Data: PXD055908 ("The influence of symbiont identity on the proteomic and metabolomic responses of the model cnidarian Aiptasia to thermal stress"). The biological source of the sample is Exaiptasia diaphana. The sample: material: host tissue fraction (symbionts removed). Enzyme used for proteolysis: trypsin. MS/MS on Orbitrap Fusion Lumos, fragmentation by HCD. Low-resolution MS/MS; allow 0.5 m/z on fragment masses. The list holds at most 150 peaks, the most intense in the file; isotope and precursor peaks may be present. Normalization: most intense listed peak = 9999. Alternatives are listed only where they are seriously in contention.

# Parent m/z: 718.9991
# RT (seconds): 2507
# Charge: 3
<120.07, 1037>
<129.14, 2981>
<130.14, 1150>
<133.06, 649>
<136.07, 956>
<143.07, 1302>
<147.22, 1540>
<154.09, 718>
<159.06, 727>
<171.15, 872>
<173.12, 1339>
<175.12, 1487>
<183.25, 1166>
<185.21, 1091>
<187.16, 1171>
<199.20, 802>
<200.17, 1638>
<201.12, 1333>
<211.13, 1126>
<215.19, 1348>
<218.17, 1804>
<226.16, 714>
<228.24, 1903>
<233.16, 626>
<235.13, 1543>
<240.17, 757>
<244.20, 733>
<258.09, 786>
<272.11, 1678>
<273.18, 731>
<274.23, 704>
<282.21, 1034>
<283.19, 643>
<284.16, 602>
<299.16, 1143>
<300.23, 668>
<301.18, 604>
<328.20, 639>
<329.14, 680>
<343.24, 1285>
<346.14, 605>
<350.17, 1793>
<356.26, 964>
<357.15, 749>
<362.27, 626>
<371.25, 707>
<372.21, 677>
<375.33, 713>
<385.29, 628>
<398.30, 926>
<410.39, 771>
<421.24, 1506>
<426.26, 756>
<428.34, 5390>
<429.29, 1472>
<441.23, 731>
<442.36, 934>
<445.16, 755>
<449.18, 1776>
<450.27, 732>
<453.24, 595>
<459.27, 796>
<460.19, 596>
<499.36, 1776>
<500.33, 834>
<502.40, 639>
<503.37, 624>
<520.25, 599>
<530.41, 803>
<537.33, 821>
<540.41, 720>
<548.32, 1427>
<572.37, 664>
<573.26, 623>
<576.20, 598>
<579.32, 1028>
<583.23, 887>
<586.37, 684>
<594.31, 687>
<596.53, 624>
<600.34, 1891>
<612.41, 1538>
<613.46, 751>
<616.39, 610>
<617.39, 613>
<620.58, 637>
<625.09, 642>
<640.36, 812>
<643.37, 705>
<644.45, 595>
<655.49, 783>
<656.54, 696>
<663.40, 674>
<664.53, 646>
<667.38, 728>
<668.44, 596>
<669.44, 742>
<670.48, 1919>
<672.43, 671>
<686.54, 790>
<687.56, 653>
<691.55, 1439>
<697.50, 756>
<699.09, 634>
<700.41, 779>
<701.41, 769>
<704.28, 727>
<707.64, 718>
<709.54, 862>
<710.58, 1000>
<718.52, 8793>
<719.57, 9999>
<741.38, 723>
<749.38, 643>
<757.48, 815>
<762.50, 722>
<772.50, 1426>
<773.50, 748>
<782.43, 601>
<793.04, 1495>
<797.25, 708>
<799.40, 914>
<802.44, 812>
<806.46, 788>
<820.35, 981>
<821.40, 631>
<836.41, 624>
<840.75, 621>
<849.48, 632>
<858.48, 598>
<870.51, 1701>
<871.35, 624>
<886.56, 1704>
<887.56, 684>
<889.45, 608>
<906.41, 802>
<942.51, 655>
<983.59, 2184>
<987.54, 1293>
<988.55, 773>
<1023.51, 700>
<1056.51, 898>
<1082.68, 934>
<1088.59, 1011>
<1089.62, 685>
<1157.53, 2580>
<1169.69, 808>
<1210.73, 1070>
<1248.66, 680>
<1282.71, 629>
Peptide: SM[Oxidation]DVVSNASC[Carbamidomethyl]TTNC[Carbamidomethyl]LAPIAK
Match probability: 0.99
Formula: C86H147N25O33S3; Monoisotopic mass: 2153.9755 Da; Explained intensity: 23%; Bond coverage: 15 of 19; Protein match: Glyceraldehyde-3-phosphate dehydrogenase (A0A913WWP2); Organism: Exaiptasia diaphana
Peak identities:
y1-H2O 129.14
y1 147.22
y2-H2O 200.17
y2 218.17
b2 235.13
b3 350.17
y4 428.34
y4 M+1 429.29
b4 449.18
b4 M+1 450.27
y5 499.36
b5 548.32
y6 612.41
y6 M+1 613.46
y11++ 625.09
b7 749.38
y7 772.50
y7 M+1 773.50
b8-H2O 802.44
y8 886.56
y8 M+1 887.56
b9-H2O 889.45
y9 987.54
y9 M+1 988.55
y10 1088.59
y10 M+1 1089.62
y11 1248.66